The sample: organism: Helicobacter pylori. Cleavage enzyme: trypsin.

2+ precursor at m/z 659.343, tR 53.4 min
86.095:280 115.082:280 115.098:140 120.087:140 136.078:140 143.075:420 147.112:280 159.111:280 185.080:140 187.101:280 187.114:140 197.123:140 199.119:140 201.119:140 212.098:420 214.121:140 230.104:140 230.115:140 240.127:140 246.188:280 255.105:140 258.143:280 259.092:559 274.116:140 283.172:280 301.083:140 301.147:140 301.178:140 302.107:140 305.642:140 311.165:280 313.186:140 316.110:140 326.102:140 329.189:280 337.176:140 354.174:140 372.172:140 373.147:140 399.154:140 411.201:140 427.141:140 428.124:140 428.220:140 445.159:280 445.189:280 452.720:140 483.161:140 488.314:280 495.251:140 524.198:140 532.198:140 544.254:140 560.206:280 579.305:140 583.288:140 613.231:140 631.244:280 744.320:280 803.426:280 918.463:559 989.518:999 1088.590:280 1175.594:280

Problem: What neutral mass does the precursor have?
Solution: M = (m/z − 1.00728) × 2 = 1316.671 Da.

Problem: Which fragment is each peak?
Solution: y1 147.112, y4 488.314, y6 803.426, y7 918.463, y8^2 495.251, y10 1175.594, b3 230.115, y10-H2O^2 579.305, imm. L/I 86.095

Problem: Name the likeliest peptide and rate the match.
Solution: AASVADWEEIVK (very strong, 99%)

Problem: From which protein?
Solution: Acetone carboxylase subunit beta (BB406_06760, A0AAE5P038, Helicobacter pylori), residues 584 to 595 (not unique: other genes encoding it, 27).